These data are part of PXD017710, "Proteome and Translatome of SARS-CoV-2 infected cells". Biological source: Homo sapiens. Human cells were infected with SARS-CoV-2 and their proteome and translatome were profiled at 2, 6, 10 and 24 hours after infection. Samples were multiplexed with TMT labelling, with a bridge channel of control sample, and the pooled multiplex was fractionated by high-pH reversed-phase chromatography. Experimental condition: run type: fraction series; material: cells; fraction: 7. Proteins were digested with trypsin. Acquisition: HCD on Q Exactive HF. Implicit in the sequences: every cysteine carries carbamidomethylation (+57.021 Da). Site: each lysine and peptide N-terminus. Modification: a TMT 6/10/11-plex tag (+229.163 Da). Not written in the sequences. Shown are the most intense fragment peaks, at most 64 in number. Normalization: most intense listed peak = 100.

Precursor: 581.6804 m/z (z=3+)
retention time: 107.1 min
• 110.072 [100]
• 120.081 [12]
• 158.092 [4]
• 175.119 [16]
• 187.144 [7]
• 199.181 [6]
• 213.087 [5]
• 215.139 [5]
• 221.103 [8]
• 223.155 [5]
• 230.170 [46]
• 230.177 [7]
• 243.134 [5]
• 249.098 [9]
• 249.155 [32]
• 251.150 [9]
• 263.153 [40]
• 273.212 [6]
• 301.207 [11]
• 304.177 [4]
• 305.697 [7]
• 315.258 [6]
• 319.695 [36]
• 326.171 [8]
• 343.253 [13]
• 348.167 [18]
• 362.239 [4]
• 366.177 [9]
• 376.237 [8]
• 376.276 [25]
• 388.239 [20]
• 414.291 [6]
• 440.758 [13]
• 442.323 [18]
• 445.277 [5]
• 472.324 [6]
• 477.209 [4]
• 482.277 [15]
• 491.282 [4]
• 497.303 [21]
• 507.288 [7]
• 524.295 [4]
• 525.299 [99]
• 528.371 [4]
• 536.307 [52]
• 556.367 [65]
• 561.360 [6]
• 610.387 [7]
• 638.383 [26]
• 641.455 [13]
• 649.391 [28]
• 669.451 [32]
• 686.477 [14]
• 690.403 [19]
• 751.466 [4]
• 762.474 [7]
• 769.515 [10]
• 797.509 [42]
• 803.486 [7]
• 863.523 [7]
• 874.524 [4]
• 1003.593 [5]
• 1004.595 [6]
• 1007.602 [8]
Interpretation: ASHLLETLLCK [very high, 99%]
Elemental formula: C72[13C]8H137N17[15N]2O21S
Theoretical neutral mass: 1742.0166 Da
Precursor error: +1.6 ppm
Share of listed intensity explained: 58%
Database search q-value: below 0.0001
Species: Homo sapiens
Observed mass: 1742.019 Da
Residues the ladder does not order: none
Fragment assignments:
- 110.072: imm H
- 187.144: internal TL-CO
- 215.139: internal TL
- 223.155: internal HL-CO
- 230.170: intact tag
- 243.134: internal LE
- 251.150: internal HL
- 263.153: b3²⁺
- 273.212: a1
- 301.207: b1
- 319.695: b4²⁺
- 376.237: b5²⁺
- 376.276: y1
- 388.239: b2
- 440.758: b6²⁺
- 482.277: b7-H2O²⁺
- 491.282: b7²⁺
- 497.303: a3
- 507.288: b3-H2O
- 525.299: b3
- 536.307: y2
- 610.387: a4
- 638.383: b4
- 649.391: y3
- 751.466: b5
- 762.474: y4
- 863.523: y5